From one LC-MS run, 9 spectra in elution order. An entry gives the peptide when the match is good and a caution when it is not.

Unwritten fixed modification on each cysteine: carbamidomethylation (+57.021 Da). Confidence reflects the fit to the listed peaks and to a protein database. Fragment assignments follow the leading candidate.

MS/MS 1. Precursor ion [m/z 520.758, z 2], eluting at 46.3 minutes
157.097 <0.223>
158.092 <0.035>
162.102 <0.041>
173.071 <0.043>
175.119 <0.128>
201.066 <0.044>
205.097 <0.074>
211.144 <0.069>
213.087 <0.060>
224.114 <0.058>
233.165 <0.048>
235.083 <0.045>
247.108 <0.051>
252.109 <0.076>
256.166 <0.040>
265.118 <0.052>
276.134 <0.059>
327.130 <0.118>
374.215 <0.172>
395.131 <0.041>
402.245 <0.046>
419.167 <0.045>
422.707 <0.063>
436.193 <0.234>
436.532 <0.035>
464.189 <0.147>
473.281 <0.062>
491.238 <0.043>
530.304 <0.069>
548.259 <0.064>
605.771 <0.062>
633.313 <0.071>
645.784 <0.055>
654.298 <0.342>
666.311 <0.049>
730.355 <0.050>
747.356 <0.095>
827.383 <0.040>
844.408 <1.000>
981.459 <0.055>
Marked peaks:
ion	m/z
y6	666.311
b2	205.097
b3	276.134
y7-H2O	747.356
Potential peptides: {"FGAVEATM(ox)AK": 0.90}
Order taken from the database: F1-G2, E5-K10

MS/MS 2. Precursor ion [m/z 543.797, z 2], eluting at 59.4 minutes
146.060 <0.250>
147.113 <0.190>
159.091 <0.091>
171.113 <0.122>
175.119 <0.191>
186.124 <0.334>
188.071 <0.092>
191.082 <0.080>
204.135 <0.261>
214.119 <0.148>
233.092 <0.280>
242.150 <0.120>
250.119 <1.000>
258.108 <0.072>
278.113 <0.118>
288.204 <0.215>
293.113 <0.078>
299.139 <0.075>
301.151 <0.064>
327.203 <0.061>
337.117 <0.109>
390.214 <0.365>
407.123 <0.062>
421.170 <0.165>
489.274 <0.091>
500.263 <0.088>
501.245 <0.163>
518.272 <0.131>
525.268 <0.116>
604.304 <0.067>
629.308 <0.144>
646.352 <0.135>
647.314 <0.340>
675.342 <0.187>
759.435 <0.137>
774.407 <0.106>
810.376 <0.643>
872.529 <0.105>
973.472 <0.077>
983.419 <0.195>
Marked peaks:
ion	m/z
y1	175.119
y5	489.274
y6	604.304
y7	675.342
y8	774.407
b2	171.113
b3	242.150
Potential peptides: {"LGAAVADSGIGR": 0.90}
Order taken from the database: L1-G2, S8-G11
Probable second peptide in the scan: NYYEQWGK [z=2] - y1 147.113, y2 204.135, b2 278.113, y3 390.214, y4 518.272, y5 647.314, y6 810.376

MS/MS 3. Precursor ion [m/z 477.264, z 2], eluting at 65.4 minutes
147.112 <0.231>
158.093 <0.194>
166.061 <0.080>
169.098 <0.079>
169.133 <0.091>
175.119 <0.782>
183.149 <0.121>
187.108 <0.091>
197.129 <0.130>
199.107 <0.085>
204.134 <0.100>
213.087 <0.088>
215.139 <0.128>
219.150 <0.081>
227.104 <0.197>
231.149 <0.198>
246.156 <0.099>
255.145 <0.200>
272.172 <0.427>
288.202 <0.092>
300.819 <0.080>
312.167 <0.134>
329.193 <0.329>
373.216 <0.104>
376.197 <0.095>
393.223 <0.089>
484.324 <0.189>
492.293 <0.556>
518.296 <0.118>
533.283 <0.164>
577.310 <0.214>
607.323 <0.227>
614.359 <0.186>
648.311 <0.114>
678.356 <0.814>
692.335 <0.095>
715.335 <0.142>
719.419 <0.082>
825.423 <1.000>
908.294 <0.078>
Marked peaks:
ion	m/z
y1	175.119
y2	246.156
y3	393.223
y4	492.293
y5	607.323
y6	678.356
y7	825.423
y1-NH3	158.093
y3-NH3	376.197
b3-H2O	329.193
Potential peptides: {"KFADVFAR": 0.99}
Taxon: Rattus norvegicus
Order taken from the database: none

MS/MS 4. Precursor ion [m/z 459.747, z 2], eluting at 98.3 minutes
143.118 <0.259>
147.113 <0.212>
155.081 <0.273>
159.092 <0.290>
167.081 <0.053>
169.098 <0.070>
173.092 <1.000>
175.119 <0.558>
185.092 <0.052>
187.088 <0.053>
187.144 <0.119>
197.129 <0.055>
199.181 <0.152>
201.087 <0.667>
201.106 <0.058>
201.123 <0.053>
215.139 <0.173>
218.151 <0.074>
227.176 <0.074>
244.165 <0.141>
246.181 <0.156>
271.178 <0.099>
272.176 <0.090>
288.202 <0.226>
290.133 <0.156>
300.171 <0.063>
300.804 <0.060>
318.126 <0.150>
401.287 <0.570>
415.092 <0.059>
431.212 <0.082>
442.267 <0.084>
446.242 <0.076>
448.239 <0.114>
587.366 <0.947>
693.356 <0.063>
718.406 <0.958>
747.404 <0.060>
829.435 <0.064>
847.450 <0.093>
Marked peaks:
ion	m/z
y1	175.119
y2	288.202
y3	401.287
y4	587.366
y5	718.406
y6	847.450
b2	201.087
y2-NH3	271.178
y6-H2O	829.435
a2	173.092
internal LI-CO	199.181
internal LI	227.176
internal WL-CO	272.176
internal MW-CO	290.133
internal WL	300.171
internal MW	318.126
internal MWL	431.212
imm. W	159.092
Potential peptides: {"AEMWLIR": 0.99}
Order taken from the database: none

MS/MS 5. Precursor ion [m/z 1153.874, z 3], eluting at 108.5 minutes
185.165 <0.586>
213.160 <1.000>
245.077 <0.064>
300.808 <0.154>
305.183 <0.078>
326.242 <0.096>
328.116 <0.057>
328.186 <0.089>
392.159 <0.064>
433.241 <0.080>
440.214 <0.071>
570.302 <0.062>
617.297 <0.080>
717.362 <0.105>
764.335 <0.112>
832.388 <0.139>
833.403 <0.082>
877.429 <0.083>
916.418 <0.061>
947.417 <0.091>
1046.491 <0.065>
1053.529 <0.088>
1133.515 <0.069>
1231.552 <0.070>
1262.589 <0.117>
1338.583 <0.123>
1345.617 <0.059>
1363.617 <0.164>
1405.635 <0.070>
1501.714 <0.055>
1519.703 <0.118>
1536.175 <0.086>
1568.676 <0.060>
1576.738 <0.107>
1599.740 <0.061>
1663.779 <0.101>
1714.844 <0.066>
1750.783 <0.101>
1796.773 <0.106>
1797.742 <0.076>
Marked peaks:
ion	m/z
y3	305.183
y4	433.241
y5	570.302
y6	717.362
y7	832.388
y8	947.417
y9	1046.491
y10	1133.515
y13	1405.635
y16	1796.773
b2	213.160
b3	326.242
b25-NH3²⁺	1363.617
a2	185.165
internal PGGID	440.214
Potential peptides: {"LVLPGGIDTHTHM(ox)QFPFM(ox)GSQSVDDFHQGTK": 0.90}
Taxon: Rattus norvegicus
Order taken from the database: L1-V2, P4-F15, P16-M18, G19-Q21, G29-K31

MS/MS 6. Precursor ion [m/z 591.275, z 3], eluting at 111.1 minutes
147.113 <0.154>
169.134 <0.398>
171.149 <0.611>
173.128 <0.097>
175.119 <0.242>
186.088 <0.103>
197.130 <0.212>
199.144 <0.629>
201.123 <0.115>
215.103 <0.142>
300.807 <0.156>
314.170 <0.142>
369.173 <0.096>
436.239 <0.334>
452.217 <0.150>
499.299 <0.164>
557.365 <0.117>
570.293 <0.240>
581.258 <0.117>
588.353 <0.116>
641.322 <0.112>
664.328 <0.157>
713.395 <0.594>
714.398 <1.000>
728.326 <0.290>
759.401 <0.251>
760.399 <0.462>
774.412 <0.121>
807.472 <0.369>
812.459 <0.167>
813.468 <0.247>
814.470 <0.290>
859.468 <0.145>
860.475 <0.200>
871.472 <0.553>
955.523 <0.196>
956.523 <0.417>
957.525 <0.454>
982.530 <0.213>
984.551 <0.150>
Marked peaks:
ion	m/z
y1	147.113
y4	452.217
y5	581.258
y6	728.326
y6-CH4SO	664.328
Potential peptides: {"AQSEEDLSALFEASM(ox)K": 0.90}
Taxon: Rattus norvegicus
Order taken from the database: A1-L10, A13-M15

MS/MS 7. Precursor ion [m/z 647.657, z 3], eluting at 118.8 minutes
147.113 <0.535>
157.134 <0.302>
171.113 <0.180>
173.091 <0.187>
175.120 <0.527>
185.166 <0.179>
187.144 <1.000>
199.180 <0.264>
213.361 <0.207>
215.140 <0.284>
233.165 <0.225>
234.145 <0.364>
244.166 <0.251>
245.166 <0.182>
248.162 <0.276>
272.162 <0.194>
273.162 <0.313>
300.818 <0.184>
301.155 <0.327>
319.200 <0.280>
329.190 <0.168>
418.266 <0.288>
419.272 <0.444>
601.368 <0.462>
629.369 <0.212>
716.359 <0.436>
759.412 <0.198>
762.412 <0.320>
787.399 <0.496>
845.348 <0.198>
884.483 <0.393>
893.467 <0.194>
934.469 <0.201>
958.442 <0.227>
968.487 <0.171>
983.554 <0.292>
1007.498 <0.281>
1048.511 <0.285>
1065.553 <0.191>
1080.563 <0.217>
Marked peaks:
ion	m/z
y1	175.120
y6	762.412
y7	893.467
y8	1007.498
b6	716.359
b7	787.399
b8	934.469
b9	1048.511
Potential peptides: {"RTDLTEAFNMDPVYLR": 0.90}
Order taken from the database: R1-E6, D11-L15

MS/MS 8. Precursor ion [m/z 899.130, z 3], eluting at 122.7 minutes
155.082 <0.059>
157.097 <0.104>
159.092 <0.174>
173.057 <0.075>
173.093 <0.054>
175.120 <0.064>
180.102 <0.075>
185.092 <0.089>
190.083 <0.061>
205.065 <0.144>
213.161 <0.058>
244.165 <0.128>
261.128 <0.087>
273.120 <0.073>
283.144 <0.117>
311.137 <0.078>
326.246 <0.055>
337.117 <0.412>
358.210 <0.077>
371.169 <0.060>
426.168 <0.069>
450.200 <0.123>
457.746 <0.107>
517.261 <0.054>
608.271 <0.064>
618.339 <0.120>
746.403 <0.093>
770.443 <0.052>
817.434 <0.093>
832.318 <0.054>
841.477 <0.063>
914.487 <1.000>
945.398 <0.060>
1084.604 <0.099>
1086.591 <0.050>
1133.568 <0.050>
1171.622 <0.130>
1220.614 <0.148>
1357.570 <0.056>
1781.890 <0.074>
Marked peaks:
ion	m/z
y1	175.120
y5	618.339
y6	746.403
y7	817.434
y8	914.487
y8²⁺	457.746
y10	1084.604
y11	1171.622
b2	173.093
b18	1781.890
b2-H2O	155.082
internal VL	213.161
Potential peptides: {"ATESSPLTTHVLDTASGLPAQGLCLR": 0.90}
Order taken from the database: A1-T2, E3-A15, G17-L18, G22-L25
Probable second peptide in the scan: SPWSM(ox)DENLM(ox)HISYEAGILENPK [z=3] - b2 185.092, y2 244.165, y3 358.210, b3 371.169, y7 770.443, y8 841.477, y11 1220.614

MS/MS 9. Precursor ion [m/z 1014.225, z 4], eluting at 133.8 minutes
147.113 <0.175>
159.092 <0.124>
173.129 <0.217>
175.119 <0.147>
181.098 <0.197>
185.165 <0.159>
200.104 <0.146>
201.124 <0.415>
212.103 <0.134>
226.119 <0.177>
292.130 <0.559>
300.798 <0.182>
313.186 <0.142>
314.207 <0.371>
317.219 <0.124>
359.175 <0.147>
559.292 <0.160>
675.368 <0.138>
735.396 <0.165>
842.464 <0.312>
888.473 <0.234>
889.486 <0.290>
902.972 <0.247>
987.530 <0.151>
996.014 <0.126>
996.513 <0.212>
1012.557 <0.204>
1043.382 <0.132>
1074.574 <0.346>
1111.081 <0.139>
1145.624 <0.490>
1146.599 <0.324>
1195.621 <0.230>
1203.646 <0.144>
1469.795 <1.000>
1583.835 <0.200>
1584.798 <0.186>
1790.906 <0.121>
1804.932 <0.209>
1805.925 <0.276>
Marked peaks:
ion	m/z
y1	147.113
y6	675.368
y8	889.486
y11	1203.646
y17	1804.932
y17²⁺	902.972
y18²⁺	996.014
b2	200.104
b3	313.186
b9-NH3	1043.382
imm. W	159.092
y18²⁺ M+1	996.513
y17 M+1	1805.925
Potential peptides: {"QAIDDDCNQTGQM(ox)TAGLLDWPQGTFASQVTLEGDKVK": 0.60}

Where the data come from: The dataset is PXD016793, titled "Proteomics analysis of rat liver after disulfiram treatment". Sample source (organism): Rattus norvegicus. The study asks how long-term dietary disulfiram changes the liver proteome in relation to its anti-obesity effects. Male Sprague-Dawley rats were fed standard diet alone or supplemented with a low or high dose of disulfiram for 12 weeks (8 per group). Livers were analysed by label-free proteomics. Cleavage enzyme: trypsin. Recorded with HCD fragmentation (instrument: Q Exactive).